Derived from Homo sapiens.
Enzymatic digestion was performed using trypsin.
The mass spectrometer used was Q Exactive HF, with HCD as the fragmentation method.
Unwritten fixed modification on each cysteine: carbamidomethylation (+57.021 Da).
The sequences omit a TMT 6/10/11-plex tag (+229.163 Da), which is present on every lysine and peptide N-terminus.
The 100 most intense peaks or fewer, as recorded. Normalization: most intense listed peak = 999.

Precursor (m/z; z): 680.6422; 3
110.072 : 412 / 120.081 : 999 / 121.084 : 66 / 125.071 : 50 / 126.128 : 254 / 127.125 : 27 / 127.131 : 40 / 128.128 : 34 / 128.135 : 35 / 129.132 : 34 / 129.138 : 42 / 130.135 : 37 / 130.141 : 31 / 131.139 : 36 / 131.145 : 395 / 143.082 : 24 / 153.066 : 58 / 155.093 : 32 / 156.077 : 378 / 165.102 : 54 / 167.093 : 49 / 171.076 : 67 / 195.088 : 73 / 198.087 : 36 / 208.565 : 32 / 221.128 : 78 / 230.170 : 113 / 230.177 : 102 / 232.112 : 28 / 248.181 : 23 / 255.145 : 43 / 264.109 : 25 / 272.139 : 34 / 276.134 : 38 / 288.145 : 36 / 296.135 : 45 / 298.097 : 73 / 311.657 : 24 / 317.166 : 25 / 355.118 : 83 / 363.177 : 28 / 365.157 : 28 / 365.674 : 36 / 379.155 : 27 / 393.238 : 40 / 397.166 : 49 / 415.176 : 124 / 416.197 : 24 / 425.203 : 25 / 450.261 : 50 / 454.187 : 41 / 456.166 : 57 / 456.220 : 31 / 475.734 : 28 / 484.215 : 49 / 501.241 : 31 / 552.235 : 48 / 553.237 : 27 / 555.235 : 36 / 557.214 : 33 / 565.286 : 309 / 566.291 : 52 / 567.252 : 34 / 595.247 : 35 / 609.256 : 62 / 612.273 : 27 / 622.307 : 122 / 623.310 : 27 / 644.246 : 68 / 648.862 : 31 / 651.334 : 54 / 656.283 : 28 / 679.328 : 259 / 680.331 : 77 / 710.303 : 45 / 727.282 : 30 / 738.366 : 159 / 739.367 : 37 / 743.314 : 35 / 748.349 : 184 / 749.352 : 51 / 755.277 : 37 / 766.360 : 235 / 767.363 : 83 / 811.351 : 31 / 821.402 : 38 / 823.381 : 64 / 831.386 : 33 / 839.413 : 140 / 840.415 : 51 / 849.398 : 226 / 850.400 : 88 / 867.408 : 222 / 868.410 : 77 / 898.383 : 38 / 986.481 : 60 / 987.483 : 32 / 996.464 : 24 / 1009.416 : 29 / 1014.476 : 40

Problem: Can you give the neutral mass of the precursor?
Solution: By the relation M = (m/z − 1.00728) × 3, M is 2038.905 Da.

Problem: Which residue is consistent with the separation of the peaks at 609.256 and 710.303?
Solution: The observed gap, 101.047, agrees with the residue mass of threonine (T), 101.048.

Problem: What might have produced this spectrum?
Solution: YGDGGSTFQSTTGHCVH
Probability: 0.99

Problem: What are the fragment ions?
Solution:
120.081,immonium F
110.072,immonium H
131.145,reporter
156.077,y1
565.286,b3
126.128,reporter
766.360,b6
849.398,b7-H2O
867.408,b7
748.349,b6-H2O
738.366,a6
839.413,a7
415.176,y3
622.307,b4
230.170,tag ion
850.400,b7-H2O M+1
355.118,GHC internal
767.363,b6 M+1
868.410,b7 M+1
195.088,GH internal
298.097,HC internal
121.084,immonium F M+1
609.256,y5
986.481,a8
456.166,TGHC internal
566.291,b3 M+1
749.352,b6-H2O M+1
840.415,a7 M+1
397.166,y3-H2O
167.093,GH-CO internal
552.235,y4
710.303,y6
296.135,TGH internal
255.145,y2
129.138,reporter
454.187,GHCV internal
1014.476,b8
127.131,reporter
276.134,FQ internal
898.383,y8
739.367,a6 M+1
130.135,reporter
131.139,reporter
128.135,reporter
129.132,reporter
128.128,reporter
987.483,a8 M+1
811.351,y7
130.141,reporter
1009.416,y9-NH3
623.310,b4 M+1
553.237,y4 M+1
127.125,reporter
996.464,b8-H2O

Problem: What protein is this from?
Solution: Heterogeneous nuclear ribonucleoprotein H (HNRNPH1, P31943), residues 276 to 292.